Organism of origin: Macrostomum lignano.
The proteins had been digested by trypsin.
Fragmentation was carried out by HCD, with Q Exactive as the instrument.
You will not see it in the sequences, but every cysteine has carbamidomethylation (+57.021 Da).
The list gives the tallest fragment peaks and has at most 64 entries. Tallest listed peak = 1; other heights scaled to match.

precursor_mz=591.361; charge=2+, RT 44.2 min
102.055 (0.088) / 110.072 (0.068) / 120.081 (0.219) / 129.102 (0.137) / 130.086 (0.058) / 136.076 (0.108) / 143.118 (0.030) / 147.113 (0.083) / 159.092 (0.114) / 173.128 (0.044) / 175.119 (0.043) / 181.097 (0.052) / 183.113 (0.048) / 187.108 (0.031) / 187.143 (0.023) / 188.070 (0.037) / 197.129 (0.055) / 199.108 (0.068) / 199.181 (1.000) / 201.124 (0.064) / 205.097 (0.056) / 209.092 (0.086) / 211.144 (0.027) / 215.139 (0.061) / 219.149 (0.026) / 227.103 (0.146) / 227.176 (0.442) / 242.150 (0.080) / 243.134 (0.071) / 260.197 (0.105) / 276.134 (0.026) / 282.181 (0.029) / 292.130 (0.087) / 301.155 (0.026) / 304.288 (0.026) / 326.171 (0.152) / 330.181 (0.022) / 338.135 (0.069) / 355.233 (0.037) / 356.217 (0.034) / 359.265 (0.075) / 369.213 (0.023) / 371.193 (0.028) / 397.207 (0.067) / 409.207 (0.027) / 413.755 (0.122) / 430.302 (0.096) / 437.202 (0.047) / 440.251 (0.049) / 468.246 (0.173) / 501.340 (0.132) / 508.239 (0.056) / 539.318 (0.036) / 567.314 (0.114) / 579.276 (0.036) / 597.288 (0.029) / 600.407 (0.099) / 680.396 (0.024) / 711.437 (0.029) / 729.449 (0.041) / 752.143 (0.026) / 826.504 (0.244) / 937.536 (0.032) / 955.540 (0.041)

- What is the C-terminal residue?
  Lysine, symbol K.

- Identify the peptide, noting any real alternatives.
  LLEPEVAAVLK
Est. probability: 99%

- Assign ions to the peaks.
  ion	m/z
y1	147.113
y2	260.197
y3	359.265
y4	430.302
y5	501.340
y6	600.407
y7	729.449
y8	826.504
y8^2	413.755
y9	955.540
b2	227.176
b3	356.217
y1-H2O	129.102
y1-NH3	130.086
y7-H2O	711.437
y9-H2O	937.536
a2	199.181
internal-EP-CO	199.108
internal-EP-H2O	209.092
internal-LE-CO	215.139
internal-EP	227.103
internal-VAA	242.150
internal-LE	243.134
internal-PEV	326.171
internal-AAVL	355.233
internal-EVAA	371.193
internal-PEVA	397.207
internal-PEVAA	468.246
internal-PEVAAV	567.314
Imm-E	102.055

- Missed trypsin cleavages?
  None present.

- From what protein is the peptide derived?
  protein-serine/threonine phosphatase (A0A1I8G7B0), residues 110 to 120 (not unique: other genes encoding it, 2).